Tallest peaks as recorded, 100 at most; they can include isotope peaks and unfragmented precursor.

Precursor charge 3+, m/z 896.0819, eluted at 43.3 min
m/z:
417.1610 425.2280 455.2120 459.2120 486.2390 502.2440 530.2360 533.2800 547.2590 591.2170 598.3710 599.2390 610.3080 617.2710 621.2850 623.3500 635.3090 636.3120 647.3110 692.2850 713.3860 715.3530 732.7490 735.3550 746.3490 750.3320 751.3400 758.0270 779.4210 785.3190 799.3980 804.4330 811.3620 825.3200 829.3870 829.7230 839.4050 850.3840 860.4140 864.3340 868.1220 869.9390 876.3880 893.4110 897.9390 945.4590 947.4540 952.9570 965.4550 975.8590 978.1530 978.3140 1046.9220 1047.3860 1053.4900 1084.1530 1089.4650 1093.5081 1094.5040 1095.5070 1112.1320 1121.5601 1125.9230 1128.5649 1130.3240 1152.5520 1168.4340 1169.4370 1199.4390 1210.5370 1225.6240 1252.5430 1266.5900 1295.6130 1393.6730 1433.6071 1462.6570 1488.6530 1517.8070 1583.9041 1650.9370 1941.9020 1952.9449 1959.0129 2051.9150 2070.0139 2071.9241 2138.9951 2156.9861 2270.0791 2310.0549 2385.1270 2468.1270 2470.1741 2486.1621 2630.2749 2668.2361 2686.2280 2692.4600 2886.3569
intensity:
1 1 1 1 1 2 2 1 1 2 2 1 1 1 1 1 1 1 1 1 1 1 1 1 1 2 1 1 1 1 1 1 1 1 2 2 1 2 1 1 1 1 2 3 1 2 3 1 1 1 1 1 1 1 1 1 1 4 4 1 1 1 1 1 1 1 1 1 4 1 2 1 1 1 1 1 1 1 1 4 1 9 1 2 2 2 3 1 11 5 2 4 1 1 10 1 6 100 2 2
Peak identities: 735.3550 = y7, 850.3840 = y8, 893.4110 = y15^2, 1941.9020 = y17, 2156.9861 = y19, 2270.0791 = y20, 2385.1270 = y21, 2486.1621 = y22, 829.3870 = y22^3, 417.1610 = b4, 530.2360 = b5, 617.2710 = b6, 1128.5649 = b11, 2051.9150 = y18-H2O, 2138.9951 = y19-H2O, 2468.1270 = y22-H2O, 785.3190 = b8-NH3, 1210.5370 = b21-NH3^2, 502.2440 = a5, 2686.2280 = p, 459.2120 = int(ETDL), 621.2850 = int(RWYD), 829.7230 = y22^3 isotope
Putative peptide: AETDLSQGVARWYDLMDNKDKGSS [strong, 90%]
Calculated monoisotopic mass: 2685.2341 Da
Bonds covered: 10 of 23
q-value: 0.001
Protein: Extended synaptotagmin-1 (ESYT1, Q9BSJ8)
Protein positions: 1081-1104
Organism: Homo sapiens
Stretches of unproven order: A1-E2, G8-V9, A10-R11, W12-M16, N18-S24

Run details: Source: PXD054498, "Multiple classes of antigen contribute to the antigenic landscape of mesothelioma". This one is from Homo sapiens. Recorded for this sample: material: pleural effusion cells; clinical group: epithelioid malignant pleural mesothelioma; extract: HLA class I peptides (W6/32 immunoprecipitation). A protease was not used on the sample before the peptides were measured. Acquisition instrument: Bruker Daltonics timsTOF series.